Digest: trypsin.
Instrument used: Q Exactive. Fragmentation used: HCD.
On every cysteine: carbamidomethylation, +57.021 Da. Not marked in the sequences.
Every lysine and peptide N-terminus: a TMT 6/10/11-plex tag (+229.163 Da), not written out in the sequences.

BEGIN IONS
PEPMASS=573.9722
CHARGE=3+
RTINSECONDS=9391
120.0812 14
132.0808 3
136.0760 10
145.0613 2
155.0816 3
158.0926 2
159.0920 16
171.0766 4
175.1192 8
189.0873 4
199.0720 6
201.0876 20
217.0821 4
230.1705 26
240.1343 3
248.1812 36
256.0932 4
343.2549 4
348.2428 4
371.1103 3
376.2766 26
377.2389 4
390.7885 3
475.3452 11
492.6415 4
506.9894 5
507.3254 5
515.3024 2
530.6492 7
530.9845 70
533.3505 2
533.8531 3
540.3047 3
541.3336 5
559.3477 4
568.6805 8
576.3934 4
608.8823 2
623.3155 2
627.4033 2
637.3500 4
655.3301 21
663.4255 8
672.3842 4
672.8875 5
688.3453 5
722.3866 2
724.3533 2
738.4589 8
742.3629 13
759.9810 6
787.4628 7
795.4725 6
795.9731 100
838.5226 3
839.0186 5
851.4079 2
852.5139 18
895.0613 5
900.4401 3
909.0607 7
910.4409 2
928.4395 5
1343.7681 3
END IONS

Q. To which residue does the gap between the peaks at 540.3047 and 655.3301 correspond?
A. It works out to 115.0254, which fits aspartate (D) (residue mass 115.0269).

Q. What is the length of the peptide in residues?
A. It has 10 residues.

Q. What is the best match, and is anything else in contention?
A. FYDSWESTVK
Probability correct: 99%

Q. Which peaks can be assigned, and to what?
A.
m/z 120.0812: imm. F
m/z 136.0760: imm. Y
m/z 159.0920: imm. W
m/z 230.1705: cleaved tag
m/z 376.2766: y1+
m/z 377.2389: b1+
m/z 475.3452: y2+
m/z 540.3047: b2+
m/z 576.3934: y3+
m/z 655.3301: b3+
m/z 663.4255: y4+
m/z 724.3533: b4-H2O+
m/z 742.3629: b4+
m/z 928.4395: b5+

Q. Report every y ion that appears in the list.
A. y1, y2, y3 and y4.

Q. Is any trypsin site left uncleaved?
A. None were missed.

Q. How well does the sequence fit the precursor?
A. Since the calculated m/z is 573.9713, the error works out to +1.5 ppm.

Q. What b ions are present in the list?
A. b1, b2, b3, b4 and b5.